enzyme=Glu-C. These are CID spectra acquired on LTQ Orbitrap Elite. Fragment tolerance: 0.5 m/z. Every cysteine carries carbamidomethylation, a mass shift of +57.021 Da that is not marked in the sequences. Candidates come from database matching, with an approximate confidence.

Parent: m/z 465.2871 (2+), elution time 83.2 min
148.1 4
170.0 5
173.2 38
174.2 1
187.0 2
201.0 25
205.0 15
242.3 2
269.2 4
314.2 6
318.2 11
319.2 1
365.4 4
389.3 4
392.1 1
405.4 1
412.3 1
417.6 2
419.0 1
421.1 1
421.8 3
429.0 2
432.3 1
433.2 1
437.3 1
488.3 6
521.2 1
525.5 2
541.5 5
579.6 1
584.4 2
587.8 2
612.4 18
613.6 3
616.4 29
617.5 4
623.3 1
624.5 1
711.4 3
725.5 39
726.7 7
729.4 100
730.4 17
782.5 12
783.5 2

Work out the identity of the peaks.
148.1 y1; 205.0 y2; 318.2 y3; 389.3 y4; 488.3 y5; 616.4 y6; 729.4 y7; 365.4 y7²⁺; 421.8 y8²⁺; 201.0 b2; 314.2 b3; 541.5 b5; 612.4 b6; 725.5 b7; 782.5 b8; 711.4 y7-H2O; 173.2 a2; 617.5 y6 isotope; 726.7 b7 isotope; 730.4 y7 isotope; 783.5 b8 isotope

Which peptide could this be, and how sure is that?
SLLKVALGE
Estimated confidence: confident, 99%
Lower-ranked matches: none close